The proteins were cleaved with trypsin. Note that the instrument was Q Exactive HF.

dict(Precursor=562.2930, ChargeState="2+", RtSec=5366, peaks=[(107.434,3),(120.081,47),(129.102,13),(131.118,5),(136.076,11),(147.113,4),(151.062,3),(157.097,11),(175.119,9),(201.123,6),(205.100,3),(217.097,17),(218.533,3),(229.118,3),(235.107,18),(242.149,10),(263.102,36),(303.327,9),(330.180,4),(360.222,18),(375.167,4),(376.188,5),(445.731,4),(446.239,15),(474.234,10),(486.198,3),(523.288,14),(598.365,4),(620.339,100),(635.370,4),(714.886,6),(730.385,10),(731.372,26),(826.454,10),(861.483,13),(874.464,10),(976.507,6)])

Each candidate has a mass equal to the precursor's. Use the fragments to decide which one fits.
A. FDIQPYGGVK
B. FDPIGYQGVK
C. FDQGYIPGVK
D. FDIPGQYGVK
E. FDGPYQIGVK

Answer: A (FDIQPYGGVK). The matched b and y ions number 8 for A, 4 for B, 4 for C, 5 for D and 4 for E.

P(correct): 99%
Peak identities: 147.113 = y1, 360.222 = y4, 523.288 = y5, 620.339 = y6, 861.483 = y8, 976.507 = y9, 263.102 = b2, 376.188 = b3, 129.102 = y1-H2O, 731.372 = y7-NH3, 235.107 = a2, 157.097 = internal-GV, 201.123 = internal-DI-CO, 229.118 = internal-DI, 242.149 = internal-IQ, 375.167 = internal-PYGG, 474.234 = internal-PYGGV, 120.081 = Imm-F, 136.076 = Imm-Y